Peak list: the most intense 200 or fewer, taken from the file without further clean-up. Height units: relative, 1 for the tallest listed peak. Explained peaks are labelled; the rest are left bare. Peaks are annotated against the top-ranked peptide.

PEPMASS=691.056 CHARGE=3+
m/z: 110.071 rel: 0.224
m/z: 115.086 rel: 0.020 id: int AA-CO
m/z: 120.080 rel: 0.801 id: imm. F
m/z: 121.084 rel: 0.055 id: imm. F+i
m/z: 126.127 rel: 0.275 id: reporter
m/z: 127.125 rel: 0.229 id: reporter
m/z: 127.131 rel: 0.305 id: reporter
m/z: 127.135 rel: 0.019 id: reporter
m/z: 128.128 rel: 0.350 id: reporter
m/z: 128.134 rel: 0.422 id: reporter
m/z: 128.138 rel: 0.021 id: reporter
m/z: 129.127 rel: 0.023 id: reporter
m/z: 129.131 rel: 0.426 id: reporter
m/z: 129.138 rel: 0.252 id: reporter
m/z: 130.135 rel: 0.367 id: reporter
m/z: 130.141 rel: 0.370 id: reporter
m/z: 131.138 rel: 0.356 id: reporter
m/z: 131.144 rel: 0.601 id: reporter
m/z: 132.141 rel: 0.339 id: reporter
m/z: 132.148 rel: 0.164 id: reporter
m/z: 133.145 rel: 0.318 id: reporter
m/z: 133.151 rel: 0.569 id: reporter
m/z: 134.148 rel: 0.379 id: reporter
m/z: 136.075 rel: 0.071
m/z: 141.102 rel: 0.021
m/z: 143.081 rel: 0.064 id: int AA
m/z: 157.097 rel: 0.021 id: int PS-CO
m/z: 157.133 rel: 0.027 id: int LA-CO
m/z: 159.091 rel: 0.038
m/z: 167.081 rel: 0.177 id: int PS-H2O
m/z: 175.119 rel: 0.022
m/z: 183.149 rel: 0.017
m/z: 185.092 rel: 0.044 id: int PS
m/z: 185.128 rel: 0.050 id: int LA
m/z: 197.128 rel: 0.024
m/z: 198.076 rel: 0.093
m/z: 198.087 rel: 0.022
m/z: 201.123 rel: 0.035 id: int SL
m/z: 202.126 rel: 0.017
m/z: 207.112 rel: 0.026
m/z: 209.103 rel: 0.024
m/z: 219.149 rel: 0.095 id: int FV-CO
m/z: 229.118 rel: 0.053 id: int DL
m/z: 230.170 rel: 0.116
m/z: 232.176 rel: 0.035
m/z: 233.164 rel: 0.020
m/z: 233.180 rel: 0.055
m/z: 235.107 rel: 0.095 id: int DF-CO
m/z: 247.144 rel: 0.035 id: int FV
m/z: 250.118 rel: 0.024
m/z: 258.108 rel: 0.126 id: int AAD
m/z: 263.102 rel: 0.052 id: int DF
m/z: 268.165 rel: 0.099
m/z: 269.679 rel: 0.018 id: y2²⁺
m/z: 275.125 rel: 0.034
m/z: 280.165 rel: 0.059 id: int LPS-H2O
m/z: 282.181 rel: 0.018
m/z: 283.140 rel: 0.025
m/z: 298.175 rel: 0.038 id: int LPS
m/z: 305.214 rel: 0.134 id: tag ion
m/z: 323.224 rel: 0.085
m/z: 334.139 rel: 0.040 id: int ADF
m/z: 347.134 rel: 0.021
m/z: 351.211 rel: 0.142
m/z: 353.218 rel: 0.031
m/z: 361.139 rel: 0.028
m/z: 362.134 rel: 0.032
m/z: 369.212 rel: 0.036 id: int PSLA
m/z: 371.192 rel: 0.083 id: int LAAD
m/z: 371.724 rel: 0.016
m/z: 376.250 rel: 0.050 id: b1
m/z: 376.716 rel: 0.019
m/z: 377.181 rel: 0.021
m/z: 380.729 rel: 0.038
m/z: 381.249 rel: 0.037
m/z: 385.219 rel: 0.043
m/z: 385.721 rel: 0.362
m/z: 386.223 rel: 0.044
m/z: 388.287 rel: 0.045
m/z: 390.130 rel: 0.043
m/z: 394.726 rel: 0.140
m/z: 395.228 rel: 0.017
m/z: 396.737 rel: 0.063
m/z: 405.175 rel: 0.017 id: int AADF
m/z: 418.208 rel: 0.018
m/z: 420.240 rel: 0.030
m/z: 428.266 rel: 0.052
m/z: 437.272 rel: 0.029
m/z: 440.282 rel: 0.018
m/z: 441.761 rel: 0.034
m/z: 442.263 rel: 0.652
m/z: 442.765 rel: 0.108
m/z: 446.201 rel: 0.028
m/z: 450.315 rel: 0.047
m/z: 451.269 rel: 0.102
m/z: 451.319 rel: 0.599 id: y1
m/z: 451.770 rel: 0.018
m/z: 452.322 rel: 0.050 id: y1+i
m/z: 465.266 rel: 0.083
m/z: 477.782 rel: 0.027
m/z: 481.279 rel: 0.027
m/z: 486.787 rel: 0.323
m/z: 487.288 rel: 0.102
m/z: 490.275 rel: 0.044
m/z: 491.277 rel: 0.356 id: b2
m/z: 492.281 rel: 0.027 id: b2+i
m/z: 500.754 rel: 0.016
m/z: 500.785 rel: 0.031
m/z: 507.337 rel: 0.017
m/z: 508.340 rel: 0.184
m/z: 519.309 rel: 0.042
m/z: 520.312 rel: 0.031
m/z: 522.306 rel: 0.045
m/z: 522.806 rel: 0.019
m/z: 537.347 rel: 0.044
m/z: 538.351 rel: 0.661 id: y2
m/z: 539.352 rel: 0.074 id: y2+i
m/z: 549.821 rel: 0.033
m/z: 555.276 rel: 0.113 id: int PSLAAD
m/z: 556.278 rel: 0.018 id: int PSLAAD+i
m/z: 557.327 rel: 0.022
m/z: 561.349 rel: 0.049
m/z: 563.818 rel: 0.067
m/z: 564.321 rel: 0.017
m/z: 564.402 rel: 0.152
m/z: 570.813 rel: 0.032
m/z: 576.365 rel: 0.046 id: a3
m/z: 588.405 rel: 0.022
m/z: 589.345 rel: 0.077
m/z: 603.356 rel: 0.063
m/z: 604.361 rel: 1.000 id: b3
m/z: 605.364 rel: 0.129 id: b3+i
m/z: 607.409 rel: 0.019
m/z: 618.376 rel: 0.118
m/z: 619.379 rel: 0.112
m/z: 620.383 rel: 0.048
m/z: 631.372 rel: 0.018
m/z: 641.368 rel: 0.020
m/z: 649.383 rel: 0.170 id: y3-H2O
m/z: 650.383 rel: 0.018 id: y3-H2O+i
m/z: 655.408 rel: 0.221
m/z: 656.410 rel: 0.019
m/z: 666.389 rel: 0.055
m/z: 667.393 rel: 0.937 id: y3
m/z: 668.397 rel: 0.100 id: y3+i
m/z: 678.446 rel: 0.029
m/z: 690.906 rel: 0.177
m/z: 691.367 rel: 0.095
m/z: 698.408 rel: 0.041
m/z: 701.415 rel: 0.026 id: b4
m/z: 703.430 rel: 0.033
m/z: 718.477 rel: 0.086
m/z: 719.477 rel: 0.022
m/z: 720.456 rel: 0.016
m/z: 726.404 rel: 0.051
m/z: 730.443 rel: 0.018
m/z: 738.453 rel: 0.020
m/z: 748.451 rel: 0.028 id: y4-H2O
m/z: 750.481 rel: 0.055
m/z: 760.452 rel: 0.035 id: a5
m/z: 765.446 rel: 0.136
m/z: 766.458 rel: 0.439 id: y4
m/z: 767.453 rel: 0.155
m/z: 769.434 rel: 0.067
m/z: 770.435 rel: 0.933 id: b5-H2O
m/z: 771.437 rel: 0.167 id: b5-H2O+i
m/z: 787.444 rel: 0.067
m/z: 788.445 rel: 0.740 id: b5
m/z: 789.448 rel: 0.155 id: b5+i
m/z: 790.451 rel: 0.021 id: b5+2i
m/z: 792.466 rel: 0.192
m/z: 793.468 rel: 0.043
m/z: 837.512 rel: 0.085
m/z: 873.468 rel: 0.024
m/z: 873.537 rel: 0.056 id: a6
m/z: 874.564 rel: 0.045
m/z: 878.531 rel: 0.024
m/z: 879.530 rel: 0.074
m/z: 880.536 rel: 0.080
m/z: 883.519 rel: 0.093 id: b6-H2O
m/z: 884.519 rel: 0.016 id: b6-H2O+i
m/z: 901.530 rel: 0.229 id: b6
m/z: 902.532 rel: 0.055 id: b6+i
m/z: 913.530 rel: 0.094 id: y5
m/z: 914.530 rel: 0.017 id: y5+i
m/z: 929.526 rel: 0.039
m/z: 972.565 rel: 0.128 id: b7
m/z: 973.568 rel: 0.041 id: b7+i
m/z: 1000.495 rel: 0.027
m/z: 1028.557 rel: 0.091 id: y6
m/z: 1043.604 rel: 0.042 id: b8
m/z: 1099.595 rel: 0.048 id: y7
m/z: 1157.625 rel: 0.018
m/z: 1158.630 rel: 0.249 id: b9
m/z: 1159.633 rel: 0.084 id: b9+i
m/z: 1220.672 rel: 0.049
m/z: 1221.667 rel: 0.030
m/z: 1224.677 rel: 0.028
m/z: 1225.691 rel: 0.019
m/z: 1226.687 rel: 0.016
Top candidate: [TMTpro]-ADLPSLAADFVESK[TMTpro]
Confidence: 0.99
Other possibilities: -
Modified residues: a TMTpro tag on the N-terminus and a TMTpro tag on K14 | Calculated monoisotopic mass: 2070.1494 Da | Cleavages seen: 13 of 13 | Source protein: Albumin (ALB, P02768) | Protein positions: 324-337 | Specificity: one end was not made by the enzyme | Order taken from the database: none

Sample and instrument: The specimen is from Homo sapiens. The digestion used trypsin. Spectra were recorded on Orbitrap Exploris 480 using HCD fragmentation.